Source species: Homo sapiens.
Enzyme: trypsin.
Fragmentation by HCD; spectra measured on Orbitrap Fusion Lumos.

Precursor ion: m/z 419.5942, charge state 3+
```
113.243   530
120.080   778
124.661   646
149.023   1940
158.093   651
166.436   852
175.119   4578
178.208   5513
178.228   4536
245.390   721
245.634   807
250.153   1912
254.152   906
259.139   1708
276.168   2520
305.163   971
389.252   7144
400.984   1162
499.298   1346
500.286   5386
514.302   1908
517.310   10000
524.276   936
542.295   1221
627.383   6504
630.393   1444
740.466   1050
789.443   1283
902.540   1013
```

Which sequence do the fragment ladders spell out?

Charge 3+ and m/z 419.5942 put the neutral mass of the precursor at 1255.761 Da.

y ions: C-terminus first, starting mass water plus a proton (19.018):
y1 175.119: +156.101 = R
y2 276.168: +101.049 = T
y3 389.252: +113.084 = L/I
y4 517.310: +128.058 = Q
y5 630.393: +113.083 = L/I
Gap between the last y ion and the whole peptide (MH+): 626.38 = a stretch of undetermined residues

b ions in order from the N-terminus, measured from a proton (1.007):
b? 514.302: +513.295 = a stretch of undetermined residues
b? 627.383: +113.081 = L/I
b? 740.466: +113.083 = L/I

The steps fix {513.295}LLQLTR, where a mass stands for residues that they leave open. Leu and Ile weigh the same, so both are written L.

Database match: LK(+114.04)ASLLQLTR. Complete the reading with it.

513.295 = LK(+114.04)AS (calculated 513.291)
The whole peptide comes to 1255.761 Da, against 1255.761 measured.

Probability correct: 99%
Peak assignments: 158.093 y_1-NH3; 175.119 y_1; 250.153 y_4-H2O++; 259.139 y_2-NH3; 276.168 y_2; 389.252 y_3; 499.298 y_4-H2O; 500.286 y_4-NH3; 514.302 b_4; 517.310 y_4; 627.383 b_5; 630.393 y_5; 740.466 b_6